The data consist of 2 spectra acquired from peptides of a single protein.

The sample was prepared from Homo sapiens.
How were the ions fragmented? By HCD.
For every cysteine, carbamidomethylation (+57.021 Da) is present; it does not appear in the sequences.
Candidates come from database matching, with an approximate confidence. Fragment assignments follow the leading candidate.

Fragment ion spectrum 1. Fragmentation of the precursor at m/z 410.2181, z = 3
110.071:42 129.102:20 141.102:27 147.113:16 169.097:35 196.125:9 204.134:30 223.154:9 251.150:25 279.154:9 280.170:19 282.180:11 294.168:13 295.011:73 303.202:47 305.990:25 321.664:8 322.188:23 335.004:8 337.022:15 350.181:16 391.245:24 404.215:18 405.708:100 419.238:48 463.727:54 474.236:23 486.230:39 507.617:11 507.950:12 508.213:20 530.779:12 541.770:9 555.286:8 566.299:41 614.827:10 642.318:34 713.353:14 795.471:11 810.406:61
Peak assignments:
m/z 110.071: H immonium
m/z 129.102: y1-18
m/z 141.102: a2
m/z 147.113: y1
m/z 169.097: b2
m/z 204.134: y2
m/z 223.154: int LH-28
m/z 251.150: int LH
m/z 282.180: b3
m/z 294.168: b6(2+)
m/z 303.202: y3
m/z 321.664: y6(2+)
m/z 322.188: int ALH
m/z 391.245: a4
m/z 404.215: prec-18(3+)
m/z 405.708: y8(2+)
m/z 419.238: b4
m/z 463.727: b9(2+)
m/z 474.236: y9(2+)
m/z 508.213: int PASHD
m/z 530.779: y10(2+)
m/z 541.770: b11(2+)
m/z 555.286: y5
m/z 566.299: y11(2+)
m/z 614.827: prec(2+)
m/z 642.318: y6
m/z 713.353: y7
m/z 810.406: y8
Leading candidate: PALHPASHDVGK
Reliability: almost certain

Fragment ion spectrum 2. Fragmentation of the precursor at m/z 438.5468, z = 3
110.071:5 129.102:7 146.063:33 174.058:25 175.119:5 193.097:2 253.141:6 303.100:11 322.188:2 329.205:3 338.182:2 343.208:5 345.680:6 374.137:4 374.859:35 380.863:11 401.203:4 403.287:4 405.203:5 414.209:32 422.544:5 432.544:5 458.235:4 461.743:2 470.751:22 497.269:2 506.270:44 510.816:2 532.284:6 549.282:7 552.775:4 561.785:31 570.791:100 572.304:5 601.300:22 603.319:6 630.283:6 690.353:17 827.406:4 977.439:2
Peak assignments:
m/z 110.071: H immonium
m/z 146.063: a1
m/z 174.058: b1
m/z 175.119: y1
m/z 303.100: b2
m/z 322.188: int AIH
m/z 338.182: int IHS
m/z 345.680: y7(2+)
m/z 374.137: b3
m/z 380.863: y11(3+)
m/z 405.203: y8-18(2+)
m/z 414.209: y8(2+)
m/z 432.544: prec-18(3+)
m/z 458.235: y4-17
m/z 461.743: y9-18(2+)
m/z 470.751: y9(2+)
m/z 497.269: y10-18(2+)
m/z 506.270: y10(2+)
m/z 532.284: y5
m/z 561.785: y11-18(2+)
m/z 570.791: y11(2+)
m/z 603.319: y6
m/z 690.353: y7
m/z 827.406: y8
Leading candidate: (ac)-MEAIHSAGGKDR
Reliability: almost certain

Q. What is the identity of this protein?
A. Protein cordon-bleu (COBL, O75128).

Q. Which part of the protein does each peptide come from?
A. PALHPASHDVGK (598-609), MEAIHSAGGKDR (1114-1125).

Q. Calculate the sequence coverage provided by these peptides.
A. Covered residues: 24/1261 (2%).